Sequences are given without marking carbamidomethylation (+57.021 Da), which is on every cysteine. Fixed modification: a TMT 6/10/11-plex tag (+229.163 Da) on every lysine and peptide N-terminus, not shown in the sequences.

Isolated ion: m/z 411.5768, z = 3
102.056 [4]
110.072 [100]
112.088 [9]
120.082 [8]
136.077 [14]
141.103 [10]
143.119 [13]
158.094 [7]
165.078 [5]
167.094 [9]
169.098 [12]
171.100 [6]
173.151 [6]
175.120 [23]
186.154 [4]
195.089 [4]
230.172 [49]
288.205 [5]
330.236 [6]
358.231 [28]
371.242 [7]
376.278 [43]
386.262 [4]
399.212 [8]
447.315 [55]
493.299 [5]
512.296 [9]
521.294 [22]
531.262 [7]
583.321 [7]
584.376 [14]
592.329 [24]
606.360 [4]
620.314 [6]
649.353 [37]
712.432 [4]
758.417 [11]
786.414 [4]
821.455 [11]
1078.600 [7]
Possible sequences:
#1 QYAGHAK [very strong, 99%]
Chemical formula: C50[13C]8H91N13[15N]2O14
Calculated mass: 1231.7079 Da
Matched intensity: 70%
Cleavages seen: 6 of 6
Source protein: 3-octaprenyl-4-hydroxybenzoate carboxy-lyase (ubiD, Q0K7T5)
Protein's organism: Cupriavidus necator
Stretches of unproven order: none
Peak assignments:
imm. H	110.072
y2	447.315
whole tag	230.172
y1	376.278
b4	649.353
b1	358.231
b3	592.329
b2	521.294
imm. Y	136.077
y3	584.376
a5	758.417
int GH-CO	167.094
a1	330.236
a2	493.299
int GH	195.089
y5	712.432
b5	786.414

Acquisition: This one is from Cupriavidus necator H16. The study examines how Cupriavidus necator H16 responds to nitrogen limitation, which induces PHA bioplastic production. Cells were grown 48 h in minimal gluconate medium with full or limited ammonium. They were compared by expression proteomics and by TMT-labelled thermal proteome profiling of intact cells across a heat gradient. Sample details: strain: H16; material: cells. Proteolysis was carried out with trypsin. Analysis was carried out on Q Exactive. Where isotope peaks gave a fragment's charge, it was converted to its singly charged m/z.